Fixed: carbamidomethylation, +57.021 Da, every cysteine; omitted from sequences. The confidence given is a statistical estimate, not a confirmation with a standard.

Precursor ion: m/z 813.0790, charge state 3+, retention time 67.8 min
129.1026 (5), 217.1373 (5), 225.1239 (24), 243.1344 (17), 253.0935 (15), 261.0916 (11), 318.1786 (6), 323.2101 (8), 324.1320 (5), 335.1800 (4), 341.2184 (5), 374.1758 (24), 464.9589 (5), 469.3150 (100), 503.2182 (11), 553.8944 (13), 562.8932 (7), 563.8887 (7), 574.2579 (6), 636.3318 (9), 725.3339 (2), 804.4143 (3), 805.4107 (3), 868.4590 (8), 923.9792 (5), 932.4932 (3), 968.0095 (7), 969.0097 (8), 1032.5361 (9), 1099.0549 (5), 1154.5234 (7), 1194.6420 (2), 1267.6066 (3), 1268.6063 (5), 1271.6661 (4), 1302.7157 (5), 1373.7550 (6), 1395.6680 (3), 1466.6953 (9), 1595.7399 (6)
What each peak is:
* 469.3150 = y4
* 868.4590 = y15 2+
* 932.4932 = y16 2+ +Q
* 968.0095 = y17 2+ +A
* 1032.5361 = y18 2+ +E
* 243.1344 = b2 +[+42.0106]-SL
* 374.1758 = b3 +M
* 503.2182 = b4 +E
* 574.2579 = b5 +A
* 129.1026 = y1-H2O
* 923.9792 = y16-NH3 2+
* 225.1239 = b2-H2O
* 261.0916 = internal ME
* 323.2101 = internal PPK
Likeliest peptide: [+42.0106]-SLMEAQIDTNVEHMIVDPPKK
Est. probability: 0.90
Modified residues: acetylation on the N-terminus
Formula: C105H173N27O35S2
Protein match: BRCA2-interacting transcriptional repressor EMSY (EMSY, Q7Z589)
Protein's organism: Homo sapiens
Neutral mass: 2436.215 Da

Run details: Biological source: Homo sapiens. Ion dissociation was performed by HCD.